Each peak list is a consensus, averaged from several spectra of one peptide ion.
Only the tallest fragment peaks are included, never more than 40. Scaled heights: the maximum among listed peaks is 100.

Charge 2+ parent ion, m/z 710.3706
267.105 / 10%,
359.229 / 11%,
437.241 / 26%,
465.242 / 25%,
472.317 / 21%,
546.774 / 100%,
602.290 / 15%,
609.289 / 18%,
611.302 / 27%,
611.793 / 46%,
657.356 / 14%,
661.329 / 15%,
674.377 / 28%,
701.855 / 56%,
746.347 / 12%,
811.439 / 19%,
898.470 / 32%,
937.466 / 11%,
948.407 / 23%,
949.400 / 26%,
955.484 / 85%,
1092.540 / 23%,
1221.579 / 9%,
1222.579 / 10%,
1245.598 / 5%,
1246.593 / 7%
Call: VVEHGSHSDLLAR (confident)
Modifications: none | Molecular formula: C60H98N20O20 | Calculated monoisotopic mass: 1418.7266 Da | Intensity explained: 91% | Bond coverage: 9 of 12
Fragment matches: 359.229: y3 +LAR | 472.317: y4 +L | 674.377: y6 +SD | 811.439: y7 +H | 898.470: y8 +S | 955.484: y9 +G | 1092.540: y10 +H | 546.774: y10^2+ | 1221.579: y11 +E | 611.302: y11^2+ | 465.242: b4 | 609.289: b6 +GS | 746.347: b7 +H | 948.407: b9 +SD | 1245.598: b12 +LLA | 657.356: y6-NH3 | 937.466: y9-H2O | 602.290: y11-H2O^2+ | 437.241: a4 | 701.855: precursor-NH3^2+ | 267.105: int EH | 949.400: b9 isotope | 1222.579: y11 isotope | 1246.593: b12 isotope

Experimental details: Organism(s): Zea mays. Ion dissociation was performed by CID.